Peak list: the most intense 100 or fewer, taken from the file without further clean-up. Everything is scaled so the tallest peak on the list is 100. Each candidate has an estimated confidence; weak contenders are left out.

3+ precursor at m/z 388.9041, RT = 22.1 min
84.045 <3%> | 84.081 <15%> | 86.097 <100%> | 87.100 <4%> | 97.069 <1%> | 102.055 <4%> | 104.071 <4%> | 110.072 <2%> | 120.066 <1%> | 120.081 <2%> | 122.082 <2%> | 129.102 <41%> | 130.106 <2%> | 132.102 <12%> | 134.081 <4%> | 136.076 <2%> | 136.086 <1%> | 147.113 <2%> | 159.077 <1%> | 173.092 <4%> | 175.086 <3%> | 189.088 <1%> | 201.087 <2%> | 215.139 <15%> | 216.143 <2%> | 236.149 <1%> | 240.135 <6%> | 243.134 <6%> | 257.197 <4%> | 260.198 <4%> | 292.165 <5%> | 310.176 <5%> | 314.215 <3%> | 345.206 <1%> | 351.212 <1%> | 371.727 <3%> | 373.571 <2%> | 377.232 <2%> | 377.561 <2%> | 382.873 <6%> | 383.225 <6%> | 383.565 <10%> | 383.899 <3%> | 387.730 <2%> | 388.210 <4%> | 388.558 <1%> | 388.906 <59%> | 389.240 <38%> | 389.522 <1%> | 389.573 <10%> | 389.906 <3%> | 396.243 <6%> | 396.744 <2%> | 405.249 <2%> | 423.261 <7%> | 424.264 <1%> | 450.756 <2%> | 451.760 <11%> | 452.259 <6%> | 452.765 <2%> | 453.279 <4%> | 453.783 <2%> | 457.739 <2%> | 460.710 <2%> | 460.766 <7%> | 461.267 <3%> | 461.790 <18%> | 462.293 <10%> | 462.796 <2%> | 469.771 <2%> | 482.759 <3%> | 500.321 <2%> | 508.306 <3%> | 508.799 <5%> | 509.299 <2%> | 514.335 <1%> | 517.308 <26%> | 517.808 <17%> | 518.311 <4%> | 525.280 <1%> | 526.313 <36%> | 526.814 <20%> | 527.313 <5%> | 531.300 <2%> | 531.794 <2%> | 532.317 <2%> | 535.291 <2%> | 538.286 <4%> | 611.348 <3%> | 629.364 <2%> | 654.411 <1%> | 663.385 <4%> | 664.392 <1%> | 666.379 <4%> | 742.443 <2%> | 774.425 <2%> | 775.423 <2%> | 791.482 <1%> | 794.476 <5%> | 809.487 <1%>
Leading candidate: LEKKKDYKL [99%]
Formula: C54H93N13O15 | Calculated mass: 1163.6914 Da | Precursor mass error: -0.8 ppm | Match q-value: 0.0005 | From protein: Probable U3 small nucleolar RNA-associated protein 11 (UTP11, Q9Y3A2) | Taxon: Homo sapiens | Precursor neutral mass: 1163.690 Da | Order not shown by the fragments: none
Peak assignments:
Imm-E-H2O 84.045
Imm-K-NH3 84.081
Imm-L/I 86.097
Imm-L/I iso1 87.100
Imm-E 102.055
y1 132.102
Imm-Y 136.076
a2 215.139
a2 iso1 216.143
b2 243.134
internal KK 257.197
y2 260.198
internal YK 292.165
b5 2+ 314.215
y8 3+ 351.212
b6 2+ 371.727
parent-NH3 3+ 383.225
parent 3+ 388.906
parent 3+ iso1 389.240
parent 3+ iso2 389.573
parent 3+ iso3 389.906
y3-H2O 405.249
y3 423.261
y3 iso1 424.264
y7-NH3 2+ 453.279
y7-NH3 2+ iso1 453.783
y7 2+ 461.790
y7 2+ iso1 462.293
y7 2+ iso2 462.796
internal KKKD 500.321
b8-H2O 2+ 508.306
b8-NH3 2+ 508.799
b8-NH3 2+ iso1 509.299
internal EKKK 514.335
b8 2+ 517.308
b8 2+ iso1 517.808
b8 2+ iso2 518.311
y8 2+ 526.313
y8 2+ iso1 526.814
y8 2+ iso2 527.313
internal KKDY 535.291
y4 538.286
y5 666.379
b6 742.443
y6 794.476

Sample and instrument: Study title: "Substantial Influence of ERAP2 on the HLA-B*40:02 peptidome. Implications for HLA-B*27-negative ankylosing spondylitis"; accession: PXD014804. The sample is from Homo sapiens. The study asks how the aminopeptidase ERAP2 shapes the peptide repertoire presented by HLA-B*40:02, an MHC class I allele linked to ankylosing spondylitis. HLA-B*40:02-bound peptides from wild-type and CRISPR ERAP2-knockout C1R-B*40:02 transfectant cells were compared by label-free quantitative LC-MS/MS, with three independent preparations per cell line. These peptides were analyzed without prior protease digestion. MS instrument: Q Exactive | fragmentation: HCD.